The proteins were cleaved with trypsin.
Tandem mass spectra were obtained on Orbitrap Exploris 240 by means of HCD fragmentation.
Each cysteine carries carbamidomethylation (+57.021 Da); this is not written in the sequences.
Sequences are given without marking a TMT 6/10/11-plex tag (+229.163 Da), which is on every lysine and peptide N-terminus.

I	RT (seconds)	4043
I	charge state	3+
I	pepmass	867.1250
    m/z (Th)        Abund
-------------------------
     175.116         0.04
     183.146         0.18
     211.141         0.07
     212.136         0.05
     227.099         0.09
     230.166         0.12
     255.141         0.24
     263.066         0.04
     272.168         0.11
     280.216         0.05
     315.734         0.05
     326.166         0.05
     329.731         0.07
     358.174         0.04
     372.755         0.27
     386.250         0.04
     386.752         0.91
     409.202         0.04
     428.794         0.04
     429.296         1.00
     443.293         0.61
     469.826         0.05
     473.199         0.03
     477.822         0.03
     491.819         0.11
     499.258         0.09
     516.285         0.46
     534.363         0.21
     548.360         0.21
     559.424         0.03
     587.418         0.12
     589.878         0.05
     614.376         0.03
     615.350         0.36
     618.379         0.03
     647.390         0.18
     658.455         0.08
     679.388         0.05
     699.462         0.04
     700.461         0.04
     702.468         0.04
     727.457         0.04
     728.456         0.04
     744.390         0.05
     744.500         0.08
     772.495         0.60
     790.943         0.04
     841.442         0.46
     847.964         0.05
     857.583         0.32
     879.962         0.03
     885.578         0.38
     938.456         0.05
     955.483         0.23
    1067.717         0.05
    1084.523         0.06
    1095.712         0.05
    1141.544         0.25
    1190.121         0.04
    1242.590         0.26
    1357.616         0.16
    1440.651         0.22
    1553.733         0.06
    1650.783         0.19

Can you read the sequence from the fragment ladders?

The precursor sits at m/z 867.1250 with charge 3+, so the neutral mass is 2598.353 Da.

In the y series, reading runs from the C-terminus and begins at water plus a proton (19.018):
y1 175.116: +156.098 = R
y2 272.168: +97.052 = P
y4 516.285: +244.117 = a gap, perhaps F + P, or L/I + M
y5 615.350: +99.065 = V
y6 744.390: +129.040 = E
y7 841.442: +97.052 = P
y8 955.483: +114.041 = N
y9 1084.523: +129.040 = E
y10 1141.544: +57.021 = G
y11 1242.590: +101.046 = T
y12 1357.616: +115.026 = D
What remains between the final y ion and the whole peptide (MH+)? 1241.74 = residues not identified by this step

Take a proton (1.007) as the start and read the b series from the N-terminus:
b1 587.418: +586.411 = K(+229.16) with the terminal +229.16
b2 658.455: +71.037 = A
b3 772.495: +114.040 = N
b4 885.578: +113.083 = L/I
b6 1095.712: +210.134 = a gap, perhaps L/I + P

Joining the ladders at b 1095.712 and y 1357.616: 147.04 = M(+15.99)

Result: KANL(210.134 Da)M(ox)DTGENPEV(244.117 Da)PR, incomplete where a mass is shown. L = Leu or Ile.

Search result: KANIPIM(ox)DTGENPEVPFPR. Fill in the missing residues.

Gap 210.134 -> PI (210.137)
Gap 244.117 -> PF (244.121)
The peptide's calculated mass is 2598.388 Da.

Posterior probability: 0.99
Labelled peaks: y_1 175.116; int. IP-CO 183.146; int. IP 211.141; int. PE 227.099; cleaved tag 230.166; y_2-NH3 255.141; int. M(ox)D 263.066; y_2 272.168; int. PEV 326.166; b_2²⁺ 329.731; int. PIM(ox) 358.174; b_3²⁺ 386.752; b_4²⁺ 443.293; int. PIM(ox)D 473.199; b_5²⁺ 491.819; y_4-NH3 499.258; y_4 516.285; b_6²⁺ 548.360; a_1 559.424; b_1 587.418; y_5 615.350; b_2 658.455; b_8²⁺ 679.388; y_6 744.390; a_3 744.500; b_3 772.495; y_7 841.442; a_4 857.583; b_12²⁺ 879.962; b_4 885.578; y_8-NH3 938.456; y_8 955.483; a_6 1067.717; y_9 1084.523; b_6 1095.712; y_10 1141.544; y_11 1242.590; y_12 1357.616; y_13-CH4SO 1440.651; y_14-CH4SO 1553.733; y_15-CH4SO 1650.783